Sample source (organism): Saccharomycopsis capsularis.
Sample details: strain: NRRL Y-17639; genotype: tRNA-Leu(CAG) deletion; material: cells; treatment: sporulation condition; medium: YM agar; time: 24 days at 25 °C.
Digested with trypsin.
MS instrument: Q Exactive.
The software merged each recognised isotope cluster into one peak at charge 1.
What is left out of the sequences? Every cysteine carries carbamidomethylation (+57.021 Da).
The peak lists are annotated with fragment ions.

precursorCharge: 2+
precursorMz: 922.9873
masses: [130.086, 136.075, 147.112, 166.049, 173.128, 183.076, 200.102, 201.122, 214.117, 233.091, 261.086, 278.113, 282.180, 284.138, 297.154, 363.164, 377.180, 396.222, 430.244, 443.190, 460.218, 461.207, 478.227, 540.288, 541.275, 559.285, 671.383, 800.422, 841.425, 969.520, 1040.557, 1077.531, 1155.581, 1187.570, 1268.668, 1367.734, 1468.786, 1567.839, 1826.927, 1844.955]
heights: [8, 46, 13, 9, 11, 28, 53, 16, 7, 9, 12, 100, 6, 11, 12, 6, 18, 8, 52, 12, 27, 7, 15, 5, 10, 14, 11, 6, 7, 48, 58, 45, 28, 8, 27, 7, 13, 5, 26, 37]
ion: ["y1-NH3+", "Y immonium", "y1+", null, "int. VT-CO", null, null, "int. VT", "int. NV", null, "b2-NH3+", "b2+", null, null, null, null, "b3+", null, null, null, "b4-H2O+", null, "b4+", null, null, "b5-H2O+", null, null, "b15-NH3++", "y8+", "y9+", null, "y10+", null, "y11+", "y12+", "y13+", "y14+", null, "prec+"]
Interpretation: YNVTVIDAPGHRDFIK
Confidence: confident
Modified residues: none; Precursor mass error: +1.1 ppm; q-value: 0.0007; Protein: Elongation factor 1-alpha (DASC09_009800, A0AAV5QFD5); Location: 85-100; Neutral mass: 1843.960 Da